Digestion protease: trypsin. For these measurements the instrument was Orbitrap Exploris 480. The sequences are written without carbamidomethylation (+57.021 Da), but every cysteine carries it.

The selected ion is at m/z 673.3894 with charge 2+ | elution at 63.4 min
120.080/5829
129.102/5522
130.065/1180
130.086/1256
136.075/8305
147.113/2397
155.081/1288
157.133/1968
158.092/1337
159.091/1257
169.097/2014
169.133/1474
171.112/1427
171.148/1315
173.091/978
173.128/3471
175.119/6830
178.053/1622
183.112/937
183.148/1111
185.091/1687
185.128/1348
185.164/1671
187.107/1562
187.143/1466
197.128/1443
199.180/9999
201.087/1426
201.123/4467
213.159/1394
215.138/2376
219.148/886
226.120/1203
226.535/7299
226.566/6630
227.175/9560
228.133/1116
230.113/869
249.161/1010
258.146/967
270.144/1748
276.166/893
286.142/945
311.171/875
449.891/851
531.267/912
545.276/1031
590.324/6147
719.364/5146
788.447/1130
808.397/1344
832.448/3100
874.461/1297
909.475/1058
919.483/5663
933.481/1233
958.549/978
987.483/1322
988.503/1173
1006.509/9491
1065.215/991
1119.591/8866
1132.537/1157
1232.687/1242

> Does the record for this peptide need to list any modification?
No reportable modification.

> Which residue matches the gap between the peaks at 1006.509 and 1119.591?
The gap equals 113.082 and corresponds to leucine or isoleucine (L/I), which has a residue mass of 113.084.

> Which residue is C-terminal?
It is arginine (R).

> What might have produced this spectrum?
{"ILLSSLEGSAVTR": "99%"}

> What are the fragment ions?
mz,ion
158.09,y1-NH3
171.11,int AV
173.13,int LS-CO
175.12,y1
183.11,int LS-H2O
199.18,a2
201.12,int LS
227.18,b2
258.15,int SAV
276.17,y2
590.32,y6
719.36,y7
832.45,y8
919.48,y9
988.50,y10-H2O
1006.51,y10
1119.59,y11
1232.69,y12

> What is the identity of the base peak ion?
The peak at m/z 199.180 comes from a2, that is, the first 2 residues (IL), charge 1+, minus CO.